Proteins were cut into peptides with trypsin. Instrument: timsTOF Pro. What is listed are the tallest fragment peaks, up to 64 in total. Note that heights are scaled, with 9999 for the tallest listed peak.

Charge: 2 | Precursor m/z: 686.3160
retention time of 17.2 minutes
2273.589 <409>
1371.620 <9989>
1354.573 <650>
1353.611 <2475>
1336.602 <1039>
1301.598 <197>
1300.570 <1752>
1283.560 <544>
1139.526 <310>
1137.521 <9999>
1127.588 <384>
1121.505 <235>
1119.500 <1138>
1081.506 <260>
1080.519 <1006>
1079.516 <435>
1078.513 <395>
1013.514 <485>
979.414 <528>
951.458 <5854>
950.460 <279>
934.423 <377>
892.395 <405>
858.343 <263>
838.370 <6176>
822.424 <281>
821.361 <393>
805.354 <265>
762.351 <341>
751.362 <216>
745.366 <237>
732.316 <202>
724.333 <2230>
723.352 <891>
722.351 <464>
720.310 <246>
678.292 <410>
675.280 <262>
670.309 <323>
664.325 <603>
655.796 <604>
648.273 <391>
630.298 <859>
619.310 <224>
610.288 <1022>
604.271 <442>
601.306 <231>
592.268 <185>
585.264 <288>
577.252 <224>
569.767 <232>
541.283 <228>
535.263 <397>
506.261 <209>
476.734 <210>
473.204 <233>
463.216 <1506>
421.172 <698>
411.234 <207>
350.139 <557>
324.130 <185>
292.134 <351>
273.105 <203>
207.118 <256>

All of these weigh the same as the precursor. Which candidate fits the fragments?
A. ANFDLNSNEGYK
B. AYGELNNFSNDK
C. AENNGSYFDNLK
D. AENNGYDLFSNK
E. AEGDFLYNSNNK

Chosen: B (AYGELNNFSNDK). b and y ions matched to peaks: 3 for A, 10 for B, 1 for C, 1 for D and 1 for E.

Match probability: 99%
Explained peaks:
- b3, 292.134
- YGE internal, 350.139
- b4, 421.172
- y4, 463.216
- y5-H2O, 592.268
- y5, 610.288
- b6-H2O, 630.298
- y6, 724.333
- b7, 762.351
- y7, 838.370
- b8-NH3, 892.395
- y8-NH3, 934.423
- y8, 951.458
- b9-NH3, 979.414
- y10-H2O, 1119.500
- y10, 1137.521
- y11-NH3, 1283.560
- y11, 1300.570
- prec, 1371.620